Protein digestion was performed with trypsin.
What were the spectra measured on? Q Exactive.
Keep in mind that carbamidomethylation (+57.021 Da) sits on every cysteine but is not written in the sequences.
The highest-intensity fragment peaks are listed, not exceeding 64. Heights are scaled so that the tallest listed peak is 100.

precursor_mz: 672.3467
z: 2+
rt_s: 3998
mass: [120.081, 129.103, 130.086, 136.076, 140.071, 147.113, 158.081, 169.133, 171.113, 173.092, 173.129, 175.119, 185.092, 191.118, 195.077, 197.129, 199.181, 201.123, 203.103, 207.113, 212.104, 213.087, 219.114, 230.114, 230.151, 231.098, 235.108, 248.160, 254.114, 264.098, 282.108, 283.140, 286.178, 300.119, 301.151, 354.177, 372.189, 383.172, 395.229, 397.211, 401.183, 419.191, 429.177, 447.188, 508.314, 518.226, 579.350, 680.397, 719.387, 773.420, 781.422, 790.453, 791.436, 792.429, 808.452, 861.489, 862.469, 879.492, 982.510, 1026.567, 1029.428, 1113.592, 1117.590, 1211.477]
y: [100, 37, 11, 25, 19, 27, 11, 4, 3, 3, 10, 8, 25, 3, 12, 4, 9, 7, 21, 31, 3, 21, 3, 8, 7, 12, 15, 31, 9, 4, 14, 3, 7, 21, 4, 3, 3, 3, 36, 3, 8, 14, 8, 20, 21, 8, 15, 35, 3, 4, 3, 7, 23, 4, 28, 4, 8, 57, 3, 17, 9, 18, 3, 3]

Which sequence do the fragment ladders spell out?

For precursor m/z 672.3467 and charge 2+: neutral mass 1342.679 Da.

The y ions, taken from the C-terminus, build up from water plus a proton (19.018):
y1 147.113: +128.095 = K
y2 248.160: +101.047 = T
y3 395.229: +147.069 = F
y4 508.314: +113.085 = L/I
y5 579.350: +71.036 = A
y6 680.397: +101.047 = T
y7 808.452: +128.055 = Q
y8 879.492: +71.040 = A
y9 1026.567: +147.075 = F
y10 1113.592: +87.025 = S
Spacing between the final y ion and MH+: 230.09 = perhaps E + T, or M + V (order unknown)

Together the steps give (230.09 Da)SFAQTALFTK, with each open stretch written as its mass. Leu and Ile weigh the same, so both are written L.

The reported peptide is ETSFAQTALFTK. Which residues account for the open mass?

ET weighs 230.090, for the gap of 230.09.
Calculated mass 1342.677 Da; observed 1342.679 Da.

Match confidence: 0.99
Fragment ions: 147.113 -> y1 +K, 248.160 -> y2 +T, 395.229 -> y3 +F, 508.314 -> y4 +L, 579.350 -> y5 +A, 680.397 -> y6 +T, 808.452 -> y7 +Q, 879.492 -> y8 +A, 1026.567 -> y9 +F, 1113.592 -> y10 +S, 231.098 -> b2 +ET, 129.103 -> y1-18, 130.086 -> y1-17, 230.151 -> y2-18, 790.453 -> y7-18, 791.436 -> y7-17, 861.489 -> y8-18, 862.469 -> y8-17, 213.087 -> b2-18, 300.119 -> b3-18, 447.188 -> b4-18, 518.226 -> b5-18, 203.103 -> a2, 173.092 -> internal-TA, 191.118 -> internal-FA-28, 207.113 -> internal-SF-28, 212.104 -> internal-QT-18, 219.114 -> internal-FA, 230.114 -> internal-QT, 235.108 -> internal-SF, 283.140 -> internal-AQT-18, 286.178 -> internal-TAL, 301.151 -> internal-AQT, 372.189 -> internal-AQTA, 120.081 -> immonium F